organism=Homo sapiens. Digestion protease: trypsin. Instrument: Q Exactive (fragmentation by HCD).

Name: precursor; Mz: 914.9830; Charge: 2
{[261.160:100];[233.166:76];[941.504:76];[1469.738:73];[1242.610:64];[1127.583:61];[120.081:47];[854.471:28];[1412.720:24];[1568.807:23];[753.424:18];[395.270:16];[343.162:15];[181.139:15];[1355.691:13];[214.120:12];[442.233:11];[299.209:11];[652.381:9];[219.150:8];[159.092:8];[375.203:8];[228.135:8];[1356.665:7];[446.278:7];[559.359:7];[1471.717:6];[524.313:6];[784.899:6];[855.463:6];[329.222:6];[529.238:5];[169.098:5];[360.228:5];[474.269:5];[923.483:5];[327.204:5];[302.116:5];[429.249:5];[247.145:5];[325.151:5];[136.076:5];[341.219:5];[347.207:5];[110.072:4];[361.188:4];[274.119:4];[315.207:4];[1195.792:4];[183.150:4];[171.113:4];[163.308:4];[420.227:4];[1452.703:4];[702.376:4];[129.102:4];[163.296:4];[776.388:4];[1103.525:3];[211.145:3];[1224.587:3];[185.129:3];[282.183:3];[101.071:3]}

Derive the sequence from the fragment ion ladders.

Precursor: m/z 914.9830; charge: 2+; neutral mass: 1827.951 Da.

y ladder (C-terminus first), start = water + proton (19.018):
y1 181.139: +162.121 = R(+6.02)
y3 395.270: +214.131 = a gap that fits L/I + T (order open)
y4 524.313: +129.043 = E
y5 652.381: +128.068 = Q
y6 753.424: +101.043 = T
y7 854.471: +101.047 = T
y8 941.504: +87.033 = S
y9 1127.583: +186.079 = W
y10 1242.610: +115.027 = D
y11 1355.691: +113.081 = L/I
y12 1412.720: +57.029 = G
y13 1469.738: +57.018 = G
y14 1568.807: +99.069 = V
Final y -> MH+: 260.15 = a gap that fits F + L/I (order open)

The b-ion series, read from the N-terminus, with a start of 1.007 (one proton):
b2 261.160: +260.153 = a gap that fits F + L/I (order open)
b3 360.228: +99.068 = V
b 474.269: +114.041 = a gap consistent with N, or G + G
b 702.376: +228.107 = a gap that fits D + L/I, or E + V, or M + P (order open)

Result: <260.153>VGGLDWSTTQE<214.131>R[Label:13C(6)], incomplete where a mass is shown. L stands for leucine or isoleucine, which have the same mass.

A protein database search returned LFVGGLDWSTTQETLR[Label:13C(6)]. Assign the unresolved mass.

Gap 260.153 -> LF (260.152)
Gap 214.131 -> TL (214.132)
Calculated mass 1827.946 Da; observed 1827.951 Da.

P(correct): 99%
Peak identities:
  101.071 imm. Q
  120.081 imm. F
  159.092 imm. W
  171.113 int(GL)
  181.139 y1
  214.120 int(VGG)
  219.150 int(FV-CO)
  228.135 int(GGL)
  233.166 a2
  247.145 int(FV)
  261.160 b2
  274.119 int(WS)
  302.116 int(DW)
  327.204 int(VGGL)
  343.162 int(GGLD)
  360.228 b3
  361.188 int(FVGG)
  395.270 y3
  446.278 a5
  474.269 b5
  524.313 y4
  652.381 y5
  702.376 b7
  753.424 y6
  776.388 y14-NH3++
  784.899 y14++
  854.471 y7
  923.483 y8-H2O
  941.504 y8
  1127.583 y9
  1224.587 y10-H2O
  1242.610 y10
  1355.691 y11
  1412.720 y12
  1452.703 y13-NH3
  1469.738 y13
  1568.807 y14